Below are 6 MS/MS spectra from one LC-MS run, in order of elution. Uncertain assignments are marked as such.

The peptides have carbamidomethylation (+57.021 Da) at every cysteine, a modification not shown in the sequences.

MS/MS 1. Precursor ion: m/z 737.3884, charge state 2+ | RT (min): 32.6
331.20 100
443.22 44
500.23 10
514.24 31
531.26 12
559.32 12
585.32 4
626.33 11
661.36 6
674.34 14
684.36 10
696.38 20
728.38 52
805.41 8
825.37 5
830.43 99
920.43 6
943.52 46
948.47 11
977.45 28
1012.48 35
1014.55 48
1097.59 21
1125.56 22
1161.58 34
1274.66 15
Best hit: QAIM[+15.9949]AIGVDDIPSK
P(correct): 99%
Backbone bonds with an ion: 8 of 13
Residues whose order the peaks leave open: Q1-A2, G7-V8, D10-I11, P12-K14
Fragment ions: 331.20 is y3; 559.32 is y5; 674.34 is y6; 830.43 is y8; 943.52 is y9; 1014.55 is y10; 1161.58 is y11; 1274.66 is y12; 531.26 is b5; 1097.59 is y11-64; 514.24 is b5-17; 626.33 is b6-18; 1012.48 is b10-18; 1125.56 is b11-18; 728.38 is p-18(2+)

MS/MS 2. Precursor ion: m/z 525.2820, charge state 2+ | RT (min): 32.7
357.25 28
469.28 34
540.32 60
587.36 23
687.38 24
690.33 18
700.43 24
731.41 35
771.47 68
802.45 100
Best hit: DYAIETPLK
P(correct): 85%
Other possibilities: none of these (confidence 15%)
Backbone bonds with an ion: 3 of 8
Residues whose order the peaks leave open: D1-Y2, I4-T6, P7-K9
Fragment ions: 357.25 is y3; 700.43 is y6; 771.47 is y7

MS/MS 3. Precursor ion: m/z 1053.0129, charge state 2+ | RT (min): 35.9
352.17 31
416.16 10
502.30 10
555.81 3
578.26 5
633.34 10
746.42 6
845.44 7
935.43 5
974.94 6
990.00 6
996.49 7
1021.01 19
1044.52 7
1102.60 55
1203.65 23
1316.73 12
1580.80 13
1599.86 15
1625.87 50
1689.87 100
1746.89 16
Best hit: GGPGM[+15.9949]PEM[+15.9949]LTPTSAIMGAGLGK
P(correct): 90%
Backbone bonds with an ion: 7 of 21
Residues whose order the peaks leave open: G1-M5, P6-M8, P11-A14, G17-K22
Fragment ions: 502.30 is y6; 633.34 is y7; 746.42 is y8; 1102.60 is y12; 1203.65 is y13; 1316.73 is y14; 1689.87 is y17; 845.44 is y17(2+); 416.16 is b5; 1625.87 is y17-64; 578.26 is b7-64; 1021.01 is p-64(2+)

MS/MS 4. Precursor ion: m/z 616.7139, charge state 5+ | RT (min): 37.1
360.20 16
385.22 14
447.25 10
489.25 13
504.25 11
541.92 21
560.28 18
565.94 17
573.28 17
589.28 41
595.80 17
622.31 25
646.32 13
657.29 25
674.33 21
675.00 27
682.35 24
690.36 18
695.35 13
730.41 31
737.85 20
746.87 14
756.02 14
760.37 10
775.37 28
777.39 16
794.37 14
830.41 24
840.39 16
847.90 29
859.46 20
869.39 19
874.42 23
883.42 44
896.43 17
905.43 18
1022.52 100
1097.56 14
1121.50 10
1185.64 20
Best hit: unidentified

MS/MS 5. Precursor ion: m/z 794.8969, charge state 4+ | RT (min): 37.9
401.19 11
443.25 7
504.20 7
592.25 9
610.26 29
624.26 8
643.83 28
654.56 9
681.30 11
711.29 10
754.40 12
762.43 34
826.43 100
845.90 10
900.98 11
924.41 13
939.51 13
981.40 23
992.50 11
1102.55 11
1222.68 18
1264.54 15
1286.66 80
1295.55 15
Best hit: GHENATAENGPWIITLDAPSYLPVM[+15.9949]QHAK
P(correct): 90%
Backbone bonds with an ion: 7 of 28
Residues whose order the peaks leave open: G1-T6, E8-G10, P11-W12, I13-A18, P19-Y21, P23-K29
Fragment ions: 826.43 is y7; 939.51 is y8; 1286.66 is y11; 643.83 is y11(2+); 610.26 is b6; 681.30 is b7; 981.40 is b10; 1264.54 is b12; 762.43 is y7-64; 592.25 is b6-18; 624.26 is b12-17(2+); 443.25 is ITLD internal

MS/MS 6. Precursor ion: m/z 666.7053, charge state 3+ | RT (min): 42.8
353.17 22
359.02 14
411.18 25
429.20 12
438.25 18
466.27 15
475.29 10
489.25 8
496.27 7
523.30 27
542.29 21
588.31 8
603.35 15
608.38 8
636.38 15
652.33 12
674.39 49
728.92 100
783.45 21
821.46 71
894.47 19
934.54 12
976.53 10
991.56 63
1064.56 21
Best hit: EIEGLPPSALGLFAQAAVSK
P(correct): 90%
Backbone bonds with an ion: 9 of 19
Residues whose order the peaks leave open: E1-G4, P6-A9, A16-K20
Fragment ions: 475.29 is y5; 603.35 is y6; 674.39 is y7; 821.46 is y8; 934.54 is y9; 991.56 is y10; 496.27 is y10(2+); 728.92 is y15(2+); 429.20 is b4; 542.29 is b5; 894.47 is b9; 1064.56 is b11; 466.27 is PPSAL internal

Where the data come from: The sample analysed here came from Arabidopsis thaliana. The study asks how loss of ABC1 atypical kinases changes the protein composition of chloroplast plastoglobules and thylakoids in Arabidopsis. Wild type and null mutants abc1k1, abc1k3 and abc1k6 were grown on soil, and plastoglobule and thylakoid proteins were separated on two gels (biological replicates). Each lane was cut into gel slices and analysed by label-free LC-MS/MS. enzyme=trypsin. Instrument of acquisition: Q Exactive.